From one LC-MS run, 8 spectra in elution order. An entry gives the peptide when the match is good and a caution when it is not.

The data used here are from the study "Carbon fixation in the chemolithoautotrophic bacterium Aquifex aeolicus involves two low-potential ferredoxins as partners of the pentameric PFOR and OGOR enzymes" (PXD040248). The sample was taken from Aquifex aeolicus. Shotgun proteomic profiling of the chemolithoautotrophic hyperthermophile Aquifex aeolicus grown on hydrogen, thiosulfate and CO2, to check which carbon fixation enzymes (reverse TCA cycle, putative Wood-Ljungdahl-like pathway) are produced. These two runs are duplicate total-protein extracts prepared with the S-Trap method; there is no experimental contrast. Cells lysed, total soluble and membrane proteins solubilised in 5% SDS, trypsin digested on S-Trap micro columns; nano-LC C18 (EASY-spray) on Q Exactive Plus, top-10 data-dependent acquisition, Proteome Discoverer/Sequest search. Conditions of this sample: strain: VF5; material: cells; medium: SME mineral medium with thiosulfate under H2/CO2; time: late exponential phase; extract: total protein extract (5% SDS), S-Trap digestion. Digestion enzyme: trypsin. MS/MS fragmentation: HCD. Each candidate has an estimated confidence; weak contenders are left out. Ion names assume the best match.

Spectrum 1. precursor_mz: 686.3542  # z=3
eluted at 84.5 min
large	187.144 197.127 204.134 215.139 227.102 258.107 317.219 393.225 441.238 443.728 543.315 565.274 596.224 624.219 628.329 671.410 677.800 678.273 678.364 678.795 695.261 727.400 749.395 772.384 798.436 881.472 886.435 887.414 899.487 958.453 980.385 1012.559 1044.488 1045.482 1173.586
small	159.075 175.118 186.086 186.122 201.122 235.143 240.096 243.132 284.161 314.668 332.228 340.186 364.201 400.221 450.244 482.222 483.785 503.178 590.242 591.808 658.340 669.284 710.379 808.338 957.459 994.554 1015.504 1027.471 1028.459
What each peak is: y2 at 204.134, y3 at 317.219, y5 at 543.315, y6 at 658.340, y7 at 772.384, y8 at 887.414, y9 at 958.453, y10 at 1045.482, b5 at 628.329, b5^2+ at 314.668, b6 at 727.400, b6^2+ at 364.201, b7 at 798.436, b8 at 899.487, b8^2+ at 450.244, b9 at 1012.559, y2-H2O at 186.122, y10-H2O at 1027.471, y10-NH3 at 1028.459, b6-NH3 at 710.379, b8-H2O at 881.472, b8-H2O^2+ at 441.238, b9-H2O at 994.554, int. SA at 159.075, int. TI-CO at 187.144, int. TI-H2O at 197.127, int. IS at 201.122, int. TI at 215.139, int. PE at 227.102, int. EQ-H2O at 240.096, int. EI at 243.132, int. EQ at 258.107, int. PEI at 340.186, int. QVAT at 400.221
Best hit: KEIEQVATISAN[+0.9840]NDPEIGK (highly likely)
Neutral mass: 2056.041 Da

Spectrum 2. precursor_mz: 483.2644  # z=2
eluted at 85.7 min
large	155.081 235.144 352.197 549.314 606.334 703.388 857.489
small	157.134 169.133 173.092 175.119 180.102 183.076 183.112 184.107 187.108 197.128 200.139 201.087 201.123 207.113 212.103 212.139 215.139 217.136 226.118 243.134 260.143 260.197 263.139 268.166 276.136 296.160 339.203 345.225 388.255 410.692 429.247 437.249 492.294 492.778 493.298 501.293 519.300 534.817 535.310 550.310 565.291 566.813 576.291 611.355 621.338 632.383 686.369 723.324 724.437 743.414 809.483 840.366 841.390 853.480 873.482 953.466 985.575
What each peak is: y1 at 175.119, y3 at 345.225, y4 at 492.294, y5 at 549.314, y6 at 606.334, y7 at 703.388, y7^2+ at 352.197, b2 at 263.139, a2 at 235.144, int. PG at 155.081, int. VP-CO at 169.133, int. VP at 197.128, int. PGG at 212.103
Best hit: YVPGGFGIR (almost certain)
Neutral mass: 964.514 Da

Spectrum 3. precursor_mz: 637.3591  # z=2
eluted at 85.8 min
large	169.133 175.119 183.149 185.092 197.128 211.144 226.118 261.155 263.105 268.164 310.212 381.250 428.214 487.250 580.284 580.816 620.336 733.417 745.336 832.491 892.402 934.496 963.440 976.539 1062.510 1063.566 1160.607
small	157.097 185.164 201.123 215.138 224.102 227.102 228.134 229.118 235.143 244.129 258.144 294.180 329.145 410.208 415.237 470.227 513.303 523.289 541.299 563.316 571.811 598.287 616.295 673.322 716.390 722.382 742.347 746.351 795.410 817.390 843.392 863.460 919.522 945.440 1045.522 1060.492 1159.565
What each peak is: y1 at 175.119, y5 at 563.316, y6 at 620.336, y7 at 733.417, y8 at 832.491, y9 at 919.522, y10 at 976.539, y11 at 1063.566, y12 at 1160.607, y12^2+ at 580.816, b2 at 211.144, b6 at 541.299, y7-NH3 at 716.390, y12-H2O^2+ at 571.811, b6-H2O at 523.289, a2 at 183.149, a6 at 513.303, int. GSV-H2O at 226.118, int. GSV at 244.129, int. PSGS at 329.145, int. PSGSV at 428.214
Best hit: LPSGSVIGTSSLR (almost certain)
Neutral mass: 1272.704 Da

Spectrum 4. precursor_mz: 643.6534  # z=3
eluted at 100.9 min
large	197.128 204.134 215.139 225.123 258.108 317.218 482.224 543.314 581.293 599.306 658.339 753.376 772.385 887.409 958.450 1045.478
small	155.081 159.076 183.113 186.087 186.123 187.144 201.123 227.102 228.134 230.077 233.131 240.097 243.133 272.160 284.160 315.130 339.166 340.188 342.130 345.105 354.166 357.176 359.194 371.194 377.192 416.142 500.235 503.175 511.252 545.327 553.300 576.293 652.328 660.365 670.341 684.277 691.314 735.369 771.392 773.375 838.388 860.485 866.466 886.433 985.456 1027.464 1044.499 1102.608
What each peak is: y2 at 204.134, y3 at 317.218, y5 at 543.314, y5^2+ at 272.160, y6 at 658.339, y7 at 772.385, y8 at 887.409, y9 at 958.450, y10 at 1045.478, b2 at 243.133, b4 at 500.235, b5 at 599.306, b6 at 670.341, b7 at 771.392, y2-H2O at 186.123, y10-H2O at 1027.464, b2-H2O at 225.123, b3-H2O at 354.166, b4-H2O at 482.224, b5-H2O at 581.293, b6-H2O at 652.328, b7-H2O at 753.376, b8-H2O at 866.466, a2 at 215.139, int. SA at 159.076, int. IS-H2O at 183.113, int. IS at 201.123, int. PE at 227.102, int. QV at 228.134, int. N[+0.9840]N at 230.077, int. EQ-H2O at 240.097, int. EQ at 258.108, int. EQV-H2O at 339.166, int. PEI at 340.188, int. DPE at 342.130, int. N[+0.9840]ND at 345.105, int. EQV at 357.176, int. IEQ at 371.194, int. AN[+0.9840]ND at 416.142
Best hit: EIEQVATISAN[+0.9840]NDPEIGK (more likely than not); or EIEQVATISANN[+0.9840]DPEIGK (less likely)
Neutral mass: 1927.938 Da

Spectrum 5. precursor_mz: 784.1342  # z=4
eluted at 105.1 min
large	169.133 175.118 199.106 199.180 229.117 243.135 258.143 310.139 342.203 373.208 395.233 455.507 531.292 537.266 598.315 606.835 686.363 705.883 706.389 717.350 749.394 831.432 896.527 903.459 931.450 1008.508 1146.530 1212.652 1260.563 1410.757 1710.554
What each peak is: y1 at 175.118, y7 at 903.459, y10 at 1212.652, y10^2+ at 606.835, y12 at 1410.757, y12^2+ at 705.883, y13^2+ at 749.394, b3 at 342.203, y10-NH3^2+ at 598.315, a2 at 199.180, int. PT at 199.106, int. LD at 229.117, int. EK at 258.143, y12^2+ M+1 at 706.389
Best hit: LLDEDKGPNTGGM[+15.9949]GAYSPTPVINEEVEKR picked at isotope +1 (about even)
Neutral mass: 3132.508 Da (M+1 peak)

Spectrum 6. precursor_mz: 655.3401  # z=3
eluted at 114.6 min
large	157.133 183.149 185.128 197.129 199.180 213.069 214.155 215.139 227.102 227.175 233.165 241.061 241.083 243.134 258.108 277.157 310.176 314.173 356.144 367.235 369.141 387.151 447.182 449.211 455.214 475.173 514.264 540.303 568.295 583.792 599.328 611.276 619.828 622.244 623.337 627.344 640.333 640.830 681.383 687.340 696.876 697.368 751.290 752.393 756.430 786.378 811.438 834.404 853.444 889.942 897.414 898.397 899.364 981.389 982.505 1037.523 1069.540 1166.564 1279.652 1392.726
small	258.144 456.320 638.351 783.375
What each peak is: y5 at 611.276, y9 at 1037.523, y10 at 1166.564, y10^2+ at 583.792, y11 at 1279.652, y11^2+ at 640.333, y12 at 1392.726, y12^2+ at 696.876, y15^2+ at 889.942, b2 at 185.128, b3 at 314.173, y2-H2O at 258.144, y13-NH3^2+ at 752.393, a2 at 157.133, int. EEQ-H2O at 369.141, int. EEQ at 387.151, y11^2+ M+1 at 640.830
Best hit: ALEEQIIEANLKGDYEK picked at isotope +1 (highly likely)
Neutral mass: 1962.998 Da (M+1 peak)

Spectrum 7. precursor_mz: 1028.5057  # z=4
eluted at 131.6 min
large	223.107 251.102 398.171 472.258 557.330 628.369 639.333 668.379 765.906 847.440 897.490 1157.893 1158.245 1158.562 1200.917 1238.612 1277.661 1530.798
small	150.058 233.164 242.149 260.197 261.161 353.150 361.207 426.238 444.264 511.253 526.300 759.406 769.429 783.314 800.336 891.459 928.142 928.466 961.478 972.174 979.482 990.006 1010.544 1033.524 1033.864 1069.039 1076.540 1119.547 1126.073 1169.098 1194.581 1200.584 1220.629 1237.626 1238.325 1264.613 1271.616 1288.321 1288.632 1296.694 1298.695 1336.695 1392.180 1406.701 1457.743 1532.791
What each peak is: y2 at 260.197, y4 at 526.300, y10 at 1220.629, y11 at 1277.661, y11^2+ at 639.333, y14 at 1530.798, y14^2+ at 765.906, y15^2+ at 847.440, y17^2+ at 961.478, y18^2+ at 990.006, y20^2+ at 1069.039, y22^2+ at 1169.098, y23^2+ at 1237.626, y25^2+ at 1336.695, y25^3+ at 891.459, y29^3+ at 1033.524, y30^3+ at 1076.540, y31^3+ at 1119.547, y32^3+ at 1157.893, y33^3+ at 1200.584, b2 at 251.102, b3 at 398.171, b4 at 511.253, y6-NH3 at 769.429, y26-NH3^2+ at 1392.180, a2 at 223.107, int. FL-CO at 233.164, int. LQ at 242.149, int. FL at 261.161, y29^3+ M+1 at 1033.864, y33^3+ M+1 at 1200.917
Best hit: SYFLQDEEGQIQPTHSISAGLDYPGVGPEHALFHEIK picked at isotope +1 (highly likely)
Neutral mass: 4109.994 Da (M+1 peak)

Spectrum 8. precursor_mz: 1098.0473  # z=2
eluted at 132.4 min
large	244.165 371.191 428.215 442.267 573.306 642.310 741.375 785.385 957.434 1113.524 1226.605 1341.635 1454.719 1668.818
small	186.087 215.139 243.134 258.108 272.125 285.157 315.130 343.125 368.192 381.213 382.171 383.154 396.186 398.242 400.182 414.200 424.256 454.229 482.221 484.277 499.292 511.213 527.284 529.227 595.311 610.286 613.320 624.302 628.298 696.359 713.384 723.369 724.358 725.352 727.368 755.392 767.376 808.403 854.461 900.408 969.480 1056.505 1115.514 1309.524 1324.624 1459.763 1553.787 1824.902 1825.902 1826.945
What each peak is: y2 at 244.165, y4 at 442.267, y5 at 573.306, y7 at 785.385, y8 at 900.408, y9 at 957.434, y10 at 1056.505, y11 at 1113.524, y12 at 1226.605, y13 at 1341.635, y14 at 1454.719, y15 at 1553.787, y16 at 1668.818, y18 at 1824.902, b2 at 243.134, b3 at 371.191, b4 at 428.215, b5 at 527.284, b6 at 642.310, b7 at 741.375, b8 at 854.461, b9 at 969.480, y4-H2O at 424.256, y7-H2O at 767.376, b6-H2O at 624.302, b7-H2O at 723.369, a2 at 215.139, a7 at 713.384, int. QG at 186.087, int. EQ at 258.108, int. GVD at 272.125, int. QGV at 285.157, int. EQG at 315.130, int. QGVD at 400.182, int. EQGV at 414.200, y18 M+1 at 1825.902
Best hit: IEQGVDVIDLGVGDPDMPTPK (almost certain)
Neutral mass: 2194.080 Da